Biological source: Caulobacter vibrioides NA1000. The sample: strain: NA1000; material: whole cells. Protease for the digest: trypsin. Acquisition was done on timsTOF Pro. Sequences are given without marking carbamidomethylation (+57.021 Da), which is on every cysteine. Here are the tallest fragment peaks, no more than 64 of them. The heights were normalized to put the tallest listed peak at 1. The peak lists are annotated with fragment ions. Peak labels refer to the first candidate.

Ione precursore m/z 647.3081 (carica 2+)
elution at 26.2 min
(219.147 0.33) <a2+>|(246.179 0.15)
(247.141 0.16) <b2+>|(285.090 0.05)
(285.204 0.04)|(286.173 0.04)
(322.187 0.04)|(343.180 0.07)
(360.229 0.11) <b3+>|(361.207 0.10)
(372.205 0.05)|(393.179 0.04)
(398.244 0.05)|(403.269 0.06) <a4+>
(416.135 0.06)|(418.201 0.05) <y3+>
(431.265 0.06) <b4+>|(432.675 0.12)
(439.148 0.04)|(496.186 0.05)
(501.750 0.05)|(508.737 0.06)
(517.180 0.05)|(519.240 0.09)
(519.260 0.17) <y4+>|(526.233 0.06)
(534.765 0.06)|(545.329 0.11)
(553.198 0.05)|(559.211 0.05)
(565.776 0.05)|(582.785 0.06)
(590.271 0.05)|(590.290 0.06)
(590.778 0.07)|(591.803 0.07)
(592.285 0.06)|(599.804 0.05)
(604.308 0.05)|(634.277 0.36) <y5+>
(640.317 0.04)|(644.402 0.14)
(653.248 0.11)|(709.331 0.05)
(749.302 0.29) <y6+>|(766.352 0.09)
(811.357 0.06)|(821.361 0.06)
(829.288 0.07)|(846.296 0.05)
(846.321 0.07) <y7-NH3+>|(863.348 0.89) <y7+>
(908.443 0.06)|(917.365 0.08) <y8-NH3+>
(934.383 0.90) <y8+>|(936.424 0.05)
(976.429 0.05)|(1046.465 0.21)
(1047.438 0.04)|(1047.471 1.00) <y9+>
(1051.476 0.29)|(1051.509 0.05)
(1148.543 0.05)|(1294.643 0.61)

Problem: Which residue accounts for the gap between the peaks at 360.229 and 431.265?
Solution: It works out to 71.036, which fits alanine (A) (residue mass 71.037).

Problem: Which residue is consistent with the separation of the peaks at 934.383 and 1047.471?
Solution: Gap 113.088: leucine or isoleucine (L/I), residue mass 113.084.

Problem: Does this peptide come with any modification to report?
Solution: No, none.

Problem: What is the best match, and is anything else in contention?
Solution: {"FVLANDDTQDR": 0.99}